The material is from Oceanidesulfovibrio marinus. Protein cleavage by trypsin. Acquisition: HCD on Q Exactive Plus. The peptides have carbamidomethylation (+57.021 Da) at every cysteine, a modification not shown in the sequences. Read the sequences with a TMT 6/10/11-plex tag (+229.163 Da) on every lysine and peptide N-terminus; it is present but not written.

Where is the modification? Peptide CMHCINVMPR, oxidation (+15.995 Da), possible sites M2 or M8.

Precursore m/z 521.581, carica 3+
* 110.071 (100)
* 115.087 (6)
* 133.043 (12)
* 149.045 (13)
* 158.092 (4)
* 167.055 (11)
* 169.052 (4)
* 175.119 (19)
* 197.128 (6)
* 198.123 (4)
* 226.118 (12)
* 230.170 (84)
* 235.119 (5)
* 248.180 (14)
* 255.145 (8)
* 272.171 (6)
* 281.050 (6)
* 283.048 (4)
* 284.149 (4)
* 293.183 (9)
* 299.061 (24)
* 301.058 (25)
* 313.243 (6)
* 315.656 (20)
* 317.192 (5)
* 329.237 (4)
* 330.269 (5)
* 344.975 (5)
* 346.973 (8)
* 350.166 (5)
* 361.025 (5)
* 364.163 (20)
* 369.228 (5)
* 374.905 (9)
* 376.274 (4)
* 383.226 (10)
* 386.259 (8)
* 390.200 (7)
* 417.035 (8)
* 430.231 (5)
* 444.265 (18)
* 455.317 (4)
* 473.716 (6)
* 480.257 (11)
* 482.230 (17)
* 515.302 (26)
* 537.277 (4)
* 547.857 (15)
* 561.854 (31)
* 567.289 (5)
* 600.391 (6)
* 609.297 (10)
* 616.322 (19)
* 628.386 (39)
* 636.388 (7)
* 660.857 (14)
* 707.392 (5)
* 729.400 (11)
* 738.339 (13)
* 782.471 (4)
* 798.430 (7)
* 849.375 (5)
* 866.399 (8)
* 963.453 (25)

The modification is placed on M2, which gives CM(ox)HCINVMPR. Ion evidence (y5 at 616.322 and y6 at 729.400) fits M2, not M8.

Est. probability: 0.99
Peak annotations:
ion	m/z
imm. H	110.071
cleaved tag	230.170
y1	175.119
y5	616.322
imm. C(cam)	133.043
y6	729.400
y2-NH3	255.145
b1	390.200
y2	272.171
y1-NH3	158.092
Further peaks fit a co-eluting peptide: VDALHKPQEEYAAR (4+, m/z 522.04): y3 317.192, b2 444.265, y4 480.257, b3 515.302, y5 609.297, b4 628.386, y6 738.339, y7 866.399, y8 963.453